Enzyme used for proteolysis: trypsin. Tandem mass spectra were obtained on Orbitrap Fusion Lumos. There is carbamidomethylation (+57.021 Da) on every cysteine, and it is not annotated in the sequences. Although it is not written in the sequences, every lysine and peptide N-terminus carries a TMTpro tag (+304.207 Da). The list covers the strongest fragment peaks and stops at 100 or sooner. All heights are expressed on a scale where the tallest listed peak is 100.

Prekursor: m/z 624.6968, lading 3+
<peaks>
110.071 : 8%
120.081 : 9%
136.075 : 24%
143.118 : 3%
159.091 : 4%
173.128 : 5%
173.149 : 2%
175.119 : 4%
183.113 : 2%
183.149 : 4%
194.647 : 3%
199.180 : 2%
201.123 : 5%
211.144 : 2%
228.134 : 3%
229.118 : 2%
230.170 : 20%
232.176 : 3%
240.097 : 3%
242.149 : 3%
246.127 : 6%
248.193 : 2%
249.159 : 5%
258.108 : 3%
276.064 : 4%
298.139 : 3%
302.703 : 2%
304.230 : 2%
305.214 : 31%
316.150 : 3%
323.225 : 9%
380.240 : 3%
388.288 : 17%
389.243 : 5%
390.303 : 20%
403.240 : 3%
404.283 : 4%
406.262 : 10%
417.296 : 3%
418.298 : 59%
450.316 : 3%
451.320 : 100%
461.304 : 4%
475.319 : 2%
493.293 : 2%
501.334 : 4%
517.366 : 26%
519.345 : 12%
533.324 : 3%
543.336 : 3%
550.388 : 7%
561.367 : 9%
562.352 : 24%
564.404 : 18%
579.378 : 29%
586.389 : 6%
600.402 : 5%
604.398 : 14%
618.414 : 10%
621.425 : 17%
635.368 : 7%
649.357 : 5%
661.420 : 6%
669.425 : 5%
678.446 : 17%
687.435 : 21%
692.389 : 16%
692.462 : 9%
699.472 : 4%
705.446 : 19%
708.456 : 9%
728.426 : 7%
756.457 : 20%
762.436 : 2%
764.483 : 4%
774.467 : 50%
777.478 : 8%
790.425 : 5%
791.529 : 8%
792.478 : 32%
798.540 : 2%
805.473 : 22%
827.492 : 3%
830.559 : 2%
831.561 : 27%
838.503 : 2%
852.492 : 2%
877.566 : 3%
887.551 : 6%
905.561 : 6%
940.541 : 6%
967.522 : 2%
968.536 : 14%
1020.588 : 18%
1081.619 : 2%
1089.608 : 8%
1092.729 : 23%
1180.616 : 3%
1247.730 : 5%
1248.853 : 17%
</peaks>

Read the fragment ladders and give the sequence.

A neutral mass of 1871.069 Da follows from the precursor at m/z 624.6968 with charge 3+.

y series, read from the C-terminus, starting from water plus a proton (19.018):
y1 451.320: +432.302 = K(+304.21)
y2 579.378: +128.058 = Q
y3 692.462: +113.084 = L/I
y4 852.492: +160.030 = C(+57.02)
y5 967.522: +115.030 = D
Final y -> MH+: 904.55 = an open gap

b ladder as read from the N-terminus, with a proton (1.007) as the base:
b1 418.298: +417.291 = L/I with the terminal +304.21
b2 517.366: +99.068 = V
b3 604.398: +87.032 = S
b4 705.446: +101.048 = T
b5 792.478: +87.032 = S
b6 905.561: +113.083 = L/I
b7 1020.588: +115.027 = D
b8 1180.616: +160.028 = C(+57.02)
The last b ion falls 673.45 short of MH+ minus water, which corresponds to an open gap

Peptide match IVSTSLDCLQK; calc. mass 1871.068 Da. These steps cannot tell L from I.

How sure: 99%
Annotated peaks:
- 173.128: internal SL-CO
- 183.113: internal SL-H2O
- 201.123: internal SL
- 229.118: internal LD
- 242.149: internal LQ
- 276.064: internal DC
- 298.139: internal SLD-H2O
- 305.214: cleaved tag
- 316.150: internal SLD
- 390.303: a(1)
- 418.298: b(1)
- 451.320: y(1)
- 517.366: b(2)
- 561.367: y(2)-H2O
- 562.352: y(2)-NH3
- 579.378: y(2)
- 586.389: b(3)-H2O
- 604.398: b(3)
- 687.435: b(4)-H2O
- 692.462: y(3)
- 705.446: b(4)
- 764.483: a(5)
- 774.467: b(5)-H2O
- 792.478: b(5)
- 852.492: y(4)
- 877.566: a(6)
- 887.551: b(6)-H2O
- 905.561: b(6)
- 967.522: y(5)
- 1020.588: b(7)
- 1180.616: b(8)